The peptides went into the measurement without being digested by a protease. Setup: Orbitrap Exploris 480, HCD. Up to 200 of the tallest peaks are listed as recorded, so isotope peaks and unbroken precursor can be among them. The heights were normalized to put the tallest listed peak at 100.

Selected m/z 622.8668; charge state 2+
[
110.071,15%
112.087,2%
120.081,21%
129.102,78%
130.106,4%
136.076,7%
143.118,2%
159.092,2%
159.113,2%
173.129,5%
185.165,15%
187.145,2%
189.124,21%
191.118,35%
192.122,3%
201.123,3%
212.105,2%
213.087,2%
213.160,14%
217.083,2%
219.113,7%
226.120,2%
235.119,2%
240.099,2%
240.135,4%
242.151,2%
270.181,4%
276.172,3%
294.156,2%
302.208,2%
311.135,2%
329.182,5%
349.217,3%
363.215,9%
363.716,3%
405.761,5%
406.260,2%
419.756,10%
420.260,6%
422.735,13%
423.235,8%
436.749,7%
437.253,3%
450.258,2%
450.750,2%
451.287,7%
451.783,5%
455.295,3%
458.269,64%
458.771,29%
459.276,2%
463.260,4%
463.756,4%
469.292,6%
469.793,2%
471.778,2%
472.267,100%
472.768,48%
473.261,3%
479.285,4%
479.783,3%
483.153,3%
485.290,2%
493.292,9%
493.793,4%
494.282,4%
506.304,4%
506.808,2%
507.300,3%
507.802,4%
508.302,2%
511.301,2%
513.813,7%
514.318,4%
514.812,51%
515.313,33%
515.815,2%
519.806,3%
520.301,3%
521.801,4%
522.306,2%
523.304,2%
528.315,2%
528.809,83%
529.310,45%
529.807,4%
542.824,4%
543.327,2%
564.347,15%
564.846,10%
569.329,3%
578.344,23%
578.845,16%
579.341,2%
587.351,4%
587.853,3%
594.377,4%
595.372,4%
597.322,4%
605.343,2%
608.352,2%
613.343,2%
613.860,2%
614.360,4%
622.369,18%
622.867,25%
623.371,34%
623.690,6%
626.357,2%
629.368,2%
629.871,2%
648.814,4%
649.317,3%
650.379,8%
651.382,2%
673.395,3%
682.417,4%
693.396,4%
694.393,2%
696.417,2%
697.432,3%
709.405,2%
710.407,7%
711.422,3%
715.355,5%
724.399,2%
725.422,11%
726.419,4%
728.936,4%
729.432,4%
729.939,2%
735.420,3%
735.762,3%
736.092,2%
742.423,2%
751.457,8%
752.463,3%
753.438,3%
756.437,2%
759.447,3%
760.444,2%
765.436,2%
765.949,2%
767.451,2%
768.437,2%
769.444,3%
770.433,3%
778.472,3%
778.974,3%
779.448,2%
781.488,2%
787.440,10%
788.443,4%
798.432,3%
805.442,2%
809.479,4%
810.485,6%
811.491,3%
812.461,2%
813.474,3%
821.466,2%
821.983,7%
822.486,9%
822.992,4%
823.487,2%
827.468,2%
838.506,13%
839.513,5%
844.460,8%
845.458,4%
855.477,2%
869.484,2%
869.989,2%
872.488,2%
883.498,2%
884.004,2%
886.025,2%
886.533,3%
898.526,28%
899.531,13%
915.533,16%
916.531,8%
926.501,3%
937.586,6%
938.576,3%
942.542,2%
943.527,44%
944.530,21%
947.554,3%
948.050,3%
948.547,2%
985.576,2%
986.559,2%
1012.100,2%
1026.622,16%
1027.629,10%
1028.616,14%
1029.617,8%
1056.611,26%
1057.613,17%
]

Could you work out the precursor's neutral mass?
Taking the proton mass 1.00728 off the m/z and then multiplying by 2 gives 1243.719 Da.

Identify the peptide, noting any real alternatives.
AFKFRHGVIVA, 0.99

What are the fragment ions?
- y2, 189.124
- y3, 302.208
- y7, 751.457
- y8, 898.526
- y9, 1026.622
- y9++, 513.813
- y10++, 587.351
- b2, 219.113
- b4, 494.282
- b5, 650.379
- b6, 787.440
- b7, 844.460
- b7++, 422.735
- b8, 943.527
- b8++, 472.267
- b9, 1056.611
- b9++, 528.809
- b10++, 578.344
- b8-NH3, 926.501
- b8-H2O++, 463.260
- b8-NH3++, 463.756
- b9-H2O++, 519.806
- b9-NH3++, 520.301
- a2, 191.118
- a6, 759.447
- a8, 915.533
- a9, 1028.616
- prec-H2O++, 613.860
- prec-NH3++, 614.360
- prec++, 622.867
- internal-VI-CO, 185.165
- internal-VI, 213.160
- internal-GVI, 270.181
- internal-FK, 276.172
- internal-HGV, 294.156
- internal-RHGV, 450.258
- internal-KFRH, 569.329
- internal-FKFR, 579.341
- Imm-H, 110.071
- Imm-R-NH3, 112.087
- Imm-F, 120.081
- a2 iso1, 192.122
- b7++ iso1, 423.235
- b8++ iso1, 472.768
- y9++ iso1, 514.318
- b9++ iso1, 529.310
- b9++ iso2, 529.807
- b10++ iso1, 578.845
- y10++ iso1, 587.853
- prec++ iso1, 623.371
- b5 iso1, 651.382
- y7 iso1, 752.463
- a6 iso1, 760.444
- b6 iso1, 788.443
- b7 iso1, 845.458
- y8 iso1, 899.531
- a8 iso1, 916.531
- b8 iso1, 944.530
- y9 iso1, 1027.629
- a9 iso1, 1029.617
- b9 iso1, 1057.613

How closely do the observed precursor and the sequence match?
Computed m/z 622.8668, giving +0.1 ppm error.

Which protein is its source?
Proteasome subunit beta type-5 (PSMB5, P28074, Homo sapiens), residues 64 to 74.